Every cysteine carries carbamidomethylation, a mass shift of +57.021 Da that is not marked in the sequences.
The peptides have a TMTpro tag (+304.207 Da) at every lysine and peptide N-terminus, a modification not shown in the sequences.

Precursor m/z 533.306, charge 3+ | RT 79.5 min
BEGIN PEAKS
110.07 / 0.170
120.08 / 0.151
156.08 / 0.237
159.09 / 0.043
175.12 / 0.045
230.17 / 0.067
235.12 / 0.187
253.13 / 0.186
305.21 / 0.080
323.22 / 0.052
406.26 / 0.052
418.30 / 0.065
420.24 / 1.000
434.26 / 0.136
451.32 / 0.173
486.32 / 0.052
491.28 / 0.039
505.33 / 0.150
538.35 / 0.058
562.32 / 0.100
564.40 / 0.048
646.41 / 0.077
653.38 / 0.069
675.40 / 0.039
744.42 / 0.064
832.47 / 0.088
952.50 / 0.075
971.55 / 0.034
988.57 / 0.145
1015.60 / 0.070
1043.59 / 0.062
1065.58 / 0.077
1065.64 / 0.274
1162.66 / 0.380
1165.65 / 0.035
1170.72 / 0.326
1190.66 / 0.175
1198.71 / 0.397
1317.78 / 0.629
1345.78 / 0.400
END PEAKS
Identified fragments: 156.08 y1+, 253.13 y2+, 952.50 y8+, 1065.58 y9+, 434.26 b1+, 646.41 b3+, 832.47 b5+, 988.57 b6+, 1198.71 b8+, 1345.78 b9+, 235.12 y2-H2O+, 971.55 b6-NH3+, 406.26 a1+, 505.33 a2+, 1170.72 a8+, 1317.78 a9+, 110.07 imm(H), 120.08 imm(F), 305.21 tag ion
Putative peptide: EVLADRPLFPH, 99%
Theoretical neutral mass: 1596.8949 Da; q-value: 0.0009; Protein: Heterogeneous nuclear ribonucleoprotein U (Hnrnpu, Q8VEK3); Protein positions: 413-423; Organism: Mus musculus; Precursor neutral mass: 1596.896 Da

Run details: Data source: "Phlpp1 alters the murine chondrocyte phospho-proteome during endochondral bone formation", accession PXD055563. The biological material was derived from Mus musculus. The sample was digested using trypsin. Measurements were performed with Orbitrap Fusion Lumos as the instrument.